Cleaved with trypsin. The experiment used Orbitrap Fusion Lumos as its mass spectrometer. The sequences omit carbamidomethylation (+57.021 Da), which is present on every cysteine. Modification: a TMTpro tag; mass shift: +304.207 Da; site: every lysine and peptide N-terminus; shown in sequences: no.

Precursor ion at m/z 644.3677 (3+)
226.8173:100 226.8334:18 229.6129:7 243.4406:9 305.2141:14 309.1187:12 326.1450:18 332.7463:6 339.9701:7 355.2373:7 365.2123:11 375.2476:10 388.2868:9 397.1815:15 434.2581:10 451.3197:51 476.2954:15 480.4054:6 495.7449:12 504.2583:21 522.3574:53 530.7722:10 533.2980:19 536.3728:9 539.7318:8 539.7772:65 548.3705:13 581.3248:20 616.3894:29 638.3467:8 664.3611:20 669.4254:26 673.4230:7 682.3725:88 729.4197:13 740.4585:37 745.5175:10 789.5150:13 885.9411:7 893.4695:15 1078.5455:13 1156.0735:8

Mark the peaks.
451.3197 → y1 +K
522.3574 → y2 +A
669.4254 → y3 +F
740.4585 → y4 +A
434.2581 → b1 +E
581.3248 → b2 +F
682.3725 → b3 +T
893.4695 → b5 +PN
1078.5455 → b7 +NA
664.3611 → b3-H2O
326.1450 → internal PNN
397.1815 → internal PNNA
305.2141 → tag ion

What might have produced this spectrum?
EFTPNNAIAFAK - near certain, 99%

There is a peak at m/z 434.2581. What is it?
That's b1 at m/z 434.2581, in other words the first residue (E), charge 1+.

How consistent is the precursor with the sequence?
The computed m/z is 644.3676; the error is therefore +0.2 ppm.

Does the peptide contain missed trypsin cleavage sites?
Missed sites: 0.

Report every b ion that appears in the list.
b1, b2, b3, b5 and b7.